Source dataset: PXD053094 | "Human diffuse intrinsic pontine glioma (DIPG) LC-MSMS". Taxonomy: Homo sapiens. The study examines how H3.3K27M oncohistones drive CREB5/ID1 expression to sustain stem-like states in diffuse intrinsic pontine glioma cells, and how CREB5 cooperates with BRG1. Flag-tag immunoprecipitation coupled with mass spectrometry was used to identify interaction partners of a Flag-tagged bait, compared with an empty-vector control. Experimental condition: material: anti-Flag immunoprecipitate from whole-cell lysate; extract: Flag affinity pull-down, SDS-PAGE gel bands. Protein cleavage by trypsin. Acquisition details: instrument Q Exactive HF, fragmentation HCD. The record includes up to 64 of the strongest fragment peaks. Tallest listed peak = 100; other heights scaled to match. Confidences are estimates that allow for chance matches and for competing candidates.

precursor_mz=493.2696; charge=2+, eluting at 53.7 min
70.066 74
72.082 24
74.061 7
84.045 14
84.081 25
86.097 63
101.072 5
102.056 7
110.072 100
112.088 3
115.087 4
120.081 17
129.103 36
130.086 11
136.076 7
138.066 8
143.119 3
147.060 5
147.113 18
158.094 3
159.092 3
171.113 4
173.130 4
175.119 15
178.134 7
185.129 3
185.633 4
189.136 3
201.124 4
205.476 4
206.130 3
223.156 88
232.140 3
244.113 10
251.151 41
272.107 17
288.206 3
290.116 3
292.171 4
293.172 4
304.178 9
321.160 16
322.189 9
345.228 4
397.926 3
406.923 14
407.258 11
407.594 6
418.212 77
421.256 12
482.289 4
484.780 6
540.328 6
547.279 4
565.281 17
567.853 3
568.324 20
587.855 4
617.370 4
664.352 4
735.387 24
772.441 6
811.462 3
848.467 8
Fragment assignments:
mz,ion
70.066,P immonium
72.082,V immonium
84.081,K-NH3 immonium
86.097,L/I immonium
110.072,H immonium
120.081,F immonium
129.103,y1-H2O
130.086,y1-NH3
143.119,int(AV-CO)
147.113,y1
171.113,int(AV)
185.129,int(IA)
223.156,a2
244.113,int(PC(+71.04)-CO)
251.151,b2
272.107,int(PC(+71.04))
304.178,b3-H2O
321.160,y2
322.189,b3
418.212,y3
421.256,b4
540.328,a5
565.281,y4
568.324,b5
664.352,y5
735.387,y6
848.467,y7
Proposed peptide: HIAVFPC(+71.04)K
Certainty: 90%
Modifications: propionamide on C7; Formula: C46H72N12O10S; Calculated monoisotopic mass: 984.5215 Da; Mass error: +3.2 ppm; Bond coverage: 7 of 7; Taxon: Homo sapiens; Neutral mass: 984.525 Da; Residues whose order the peaks leave open: none